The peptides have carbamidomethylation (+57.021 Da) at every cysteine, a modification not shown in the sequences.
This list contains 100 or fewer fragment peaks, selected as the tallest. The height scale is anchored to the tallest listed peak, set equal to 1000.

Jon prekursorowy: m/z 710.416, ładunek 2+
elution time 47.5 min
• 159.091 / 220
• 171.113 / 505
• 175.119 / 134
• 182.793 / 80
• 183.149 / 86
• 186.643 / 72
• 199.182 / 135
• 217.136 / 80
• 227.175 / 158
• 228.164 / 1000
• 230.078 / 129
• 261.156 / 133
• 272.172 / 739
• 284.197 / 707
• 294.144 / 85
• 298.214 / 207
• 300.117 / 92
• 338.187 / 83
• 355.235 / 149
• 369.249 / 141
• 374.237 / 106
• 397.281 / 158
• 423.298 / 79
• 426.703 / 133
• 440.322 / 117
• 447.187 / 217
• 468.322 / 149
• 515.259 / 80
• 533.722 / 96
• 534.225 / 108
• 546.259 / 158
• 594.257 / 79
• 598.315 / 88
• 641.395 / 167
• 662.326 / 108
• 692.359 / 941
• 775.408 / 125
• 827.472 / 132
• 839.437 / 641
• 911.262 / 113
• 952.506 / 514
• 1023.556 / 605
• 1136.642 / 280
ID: AVLLALFPSDFVK (99%)
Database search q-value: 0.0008 | Neutral mass: 1418.817 Da | Stretches of unproven order: A1-V2, P8-K13
Peak annotations:
171.11	b2
199.18	internal LL-CO
227.18	internal LL
284.20	b3
298.21	internal LLA
300.12	internal PSD
397.28	b4
440.32	a5
447.19	internal FPSD
468.32	b5
546.26	internal PSDFV
692.36	y6
839.44	y7
952.51	y8
1023.56	y9
1136.64	y10
Probable second peptide in the scan: GDGAPLSTAQLQTLLFGADPR (3+), giving y1 175.12, b3 230.08, y2 272.17, y5 515.26, y6 662.33, y7 775.41

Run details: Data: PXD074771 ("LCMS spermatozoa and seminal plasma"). Sample organism: Equus caballus. Paired proteomic comparison of seminal plasma and spermatozoa fractions obtained from the same ejaculates of adult stallions. The aim is to compare abundance-based functional specialization between the two semen compartments. Enzymatic digestion was performed using trypsin. Recorded with HCD fragmentation (instrument: Q Exactive HF).